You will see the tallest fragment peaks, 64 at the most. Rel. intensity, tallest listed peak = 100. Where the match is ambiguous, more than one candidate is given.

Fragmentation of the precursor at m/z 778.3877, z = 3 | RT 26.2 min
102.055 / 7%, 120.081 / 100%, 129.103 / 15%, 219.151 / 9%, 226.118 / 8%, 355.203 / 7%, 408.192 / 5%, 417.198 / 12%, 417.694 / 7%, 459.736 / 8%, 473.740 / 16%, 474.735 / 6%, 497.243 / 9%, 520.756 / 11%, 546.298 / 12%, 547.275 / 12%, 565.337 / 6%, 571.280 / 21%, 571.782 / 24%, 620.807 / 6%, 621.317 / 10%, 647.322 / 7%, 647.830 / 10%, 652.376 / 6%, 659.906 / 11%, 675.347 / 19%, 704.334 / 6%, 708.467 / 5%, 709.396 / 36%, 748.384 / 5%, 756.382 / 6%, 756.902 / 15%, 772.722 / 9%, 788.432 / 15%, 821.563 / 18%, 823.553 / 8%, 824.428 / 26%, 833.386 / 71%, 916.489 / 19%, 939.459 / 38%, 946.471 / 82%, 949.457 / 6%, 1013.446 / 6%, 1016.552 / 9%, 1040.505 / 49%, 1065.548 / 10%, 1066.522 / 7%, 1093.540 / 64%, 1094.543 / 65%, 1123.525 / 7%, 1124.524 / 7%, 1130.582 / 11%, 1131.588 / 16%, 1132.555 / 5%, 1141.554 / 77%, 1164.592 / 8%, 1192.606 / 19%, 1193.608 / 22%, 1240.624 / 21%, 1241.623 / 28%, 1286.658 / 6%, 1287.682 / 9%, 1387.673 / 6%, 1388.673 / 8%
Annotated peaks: none made
Proposed peptide: unassigned

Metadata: Sample species: Desulfofundulus sp. TPOSR. The sample: strain: TPOSR (DSM 110707); genome: GCF_011393055.1; material: cells; treatment: lactate (20 mM) as electron donor; time: mid-exponential phase. Proteins were cut into peptides with trypsin. Acquisition details: instrument Orbitrap Exploris 480, fragmentation HCD.